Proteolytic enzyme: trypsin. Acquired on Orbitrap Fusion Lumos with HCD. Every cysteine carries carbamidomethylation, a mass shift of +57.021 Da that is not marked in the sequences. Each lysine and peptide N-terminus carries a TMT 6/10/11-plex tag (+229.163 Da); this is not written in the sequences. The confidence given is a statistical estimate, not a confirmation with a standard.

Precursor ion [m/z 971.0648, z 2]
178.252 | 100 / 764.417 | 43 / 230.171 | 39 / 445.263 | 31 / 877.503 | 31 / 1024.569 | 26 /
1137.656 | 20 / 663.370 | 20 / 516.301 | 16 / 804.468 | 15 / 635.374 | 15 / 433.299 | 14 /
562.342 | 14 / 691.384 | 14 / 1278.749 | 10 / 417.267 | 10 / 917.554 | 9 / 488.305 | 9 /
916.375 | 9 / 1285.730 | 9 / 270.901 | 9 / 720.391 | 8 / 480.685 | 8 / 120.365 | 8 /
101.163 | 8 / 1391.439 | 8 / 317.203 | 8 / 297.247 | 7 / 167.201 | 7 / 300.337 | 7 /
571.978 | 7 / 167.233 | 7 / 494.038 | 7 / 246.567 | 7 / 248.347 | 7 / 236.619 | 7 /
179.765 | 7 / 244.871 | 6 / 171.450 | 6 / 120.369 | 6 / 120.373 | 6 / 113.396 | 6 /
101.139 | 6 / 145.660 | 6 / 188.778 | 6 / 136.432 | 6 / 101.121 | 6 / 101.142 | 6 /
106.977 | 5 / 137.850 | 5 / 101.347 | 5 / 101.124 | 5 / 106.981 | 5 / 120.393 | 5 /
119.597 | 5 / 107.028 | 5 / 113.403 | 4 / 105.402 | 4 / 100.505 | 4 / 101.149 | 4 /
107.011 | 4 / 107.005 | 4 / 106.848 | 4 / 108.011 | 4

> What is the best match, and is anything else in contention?
1) SQAFTLFLIEEGK (prob. 99%)

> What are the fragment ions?
- cleaved tag, 230.171
- b1+, 317.203
- a2+, 417.267
- y2+, 433.299
- b2+, 445.263
- a3+, 488.305
- b3+, 516.301
- y3+, 562.342
- a4+, 635.374
- b4+, 663.370
- y4+, 691.384
- b5+, 764.417
- y5+, 804.468
- b6+, 877.503
- y6+, 917.554
- b7+, 1024.569
- b8+, 1137.656
- y9+, 1278.749

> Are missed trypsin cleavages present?
Zero.

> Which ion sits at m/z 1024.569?
m/z 1024.569: b7+, the first 7 residues (SQAFTLF), charge 1+.